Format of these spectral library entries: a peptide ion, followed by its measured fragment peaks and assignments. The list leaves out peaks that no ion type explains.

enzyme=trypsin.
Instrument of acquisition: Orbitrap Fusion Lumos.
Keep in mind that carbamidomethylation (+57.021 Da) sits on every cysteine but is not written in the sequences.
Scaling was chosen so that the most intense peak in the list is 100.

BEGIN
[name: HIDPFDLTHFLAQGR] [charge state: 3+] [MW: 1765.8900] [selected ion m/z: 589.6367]
       m/z   Int. (%) annotation
   110.071         97 H immonium
   120.081         14 F immonium
   175.119         12         y1
   213.088         14    int(DP)
   223.154         77         a2
   229.117         12    int(ID)
   251.150         29         b2
   360.155         16   int(DPF)
   366.177         13         b3
   414.727         22     y7(2+)
   431.239         23         y4
   475.184         13  int(DPFD)
   544.319         40         y5
   691.387        100         y6
   725.322         24         b6
   828.446         43         y7
   838.414         14         b7
   921.440         11     b8-H2O
   929.491         24         y8
  1401.718         67        y12
  1516.757         30        y13
END
Probability correct: 99%

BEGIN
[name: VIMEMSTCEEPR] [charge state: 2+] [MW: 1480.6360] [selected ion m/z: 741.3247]
       m/z   Int. (%) annotation
   104.053         11 M immonium
   175.118          7         y1
   185.165         82         a2
   213.159         56         b2
   217.137          8 int(IM-CO)
   233.095         14 int(ME-CO)
   245.131          4    int(IM)
   255.145          8     y2-NH3
   261.090         35    int(ME)
   272.171         51         y2
   344.202          8         b3
   374.173          6   int(IME)
   392.130          7   int(MEM)
   401.216          9         y3
   473.243          8         b4
   530.256          7         y4
   690.285         20         y5
   791.335         25         y6
   878.365         76         y7
  1009.406         81         y8
  1120.429          6     y9-H2O
  1138.448         65         y9
  1269.489        100        y10
END
Probability correct: 99%

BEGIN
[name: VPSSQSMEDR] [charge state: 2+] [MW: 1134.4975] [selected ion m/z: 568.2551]
       m/z   Int. (%) annotation
   157.097          7 int(PS-CO)
   169.133          9         a2
   175.119          9         y1
   185.092         11    int(PS)
   197.128          6         b2
   254.113          3 int(PSS-H2O)
   272.121          3   int(PSS)
   290.146          7         y2
   400.185          2  int(PSSQ)
   550.229          3         y4
   637.260         21         y5
   748.285          2     y6-NH3
   765.317          9         y6
   834.336          9     y7-H2O
   852.349         34         y7
   921.365          6     y8-H2O
   939.381         66         y8
  1018.420         10     y9-H2O
  1036.434        100         y9
END
Probability correct: 99%

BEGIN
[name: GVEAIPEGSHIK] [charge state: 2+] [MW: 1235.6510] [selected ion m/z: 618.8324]
       m/z   Int. (%) annotation
   102.055          2 E immonium
   129.102         23         a2
   147.113          2         y1
   157.097         21         b2
   183.077          1 int(EA-H2O)
   201.087          6    int(EA)
   251.150          2    int(HI)
   286.139         25         b3
   329.181          6         a4
   357.176         30         b4
   395.203          2  int(GSHI)
   397.256          4         y3
   442.266          4         a5
   470.260          2         b5
   508.214         15 int(PEGSH)
   541.310          8         y5
   621.298         17 int(PEGSHI)
   670.351          3         y6
   749.392          6     y7-H2O
   767.403        100         y7
   880.488          8         y8
   951.525          7         y9
  1062.547          2    y10-H2O
  1080.566          4        y10
END
Probability correct: 99%